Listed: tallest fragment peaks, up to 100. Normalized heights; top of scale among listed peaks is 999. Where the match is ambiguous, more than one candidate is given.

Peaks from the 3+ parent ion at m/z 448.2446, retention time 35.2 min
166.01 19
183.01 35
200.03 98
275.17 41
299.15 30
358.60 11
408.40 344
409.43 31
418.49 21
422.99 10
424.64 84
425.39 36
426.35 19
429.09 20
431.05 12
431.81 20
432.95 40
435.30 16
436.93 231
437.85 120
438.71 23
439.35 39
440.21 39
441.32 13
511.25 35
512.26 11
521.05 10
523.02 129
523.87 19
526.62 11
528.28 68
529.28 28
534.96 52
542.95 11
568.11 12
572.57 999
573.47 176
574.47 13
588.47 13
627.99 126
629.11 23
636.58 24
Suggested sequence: AQVNDVKALEQK
Reliability: fairly high
Alternative assignments: nothing close
PTMs: none; Intensity explained: 64%; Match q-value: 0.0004; Stretches of unproven order: N4-D5, V6-E10, Q11-K12
Peaks accounted for:
183.01: b2-NH3
200.03: b2
275.17: y2
299.15: b3
408.40: y7++
424.64: y11+++
511.25: b5-NH3
512.26: b5-NH3 isotope
523.02: y9++
528.28: b5
529.28: b5 isotope
534.96: b10++
572.57: y10++
636.58: y11++

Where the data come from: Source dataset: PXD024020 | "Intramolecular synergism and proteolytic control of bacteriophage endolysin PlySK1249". Species in the dataset: Streptococcus agalactiae FSL S3-026 and Streptococcus dysgalactiae subsp. equisimilis SK1249. For digestion, trypsin was used. Fragment tolerance: 0.5 m/z.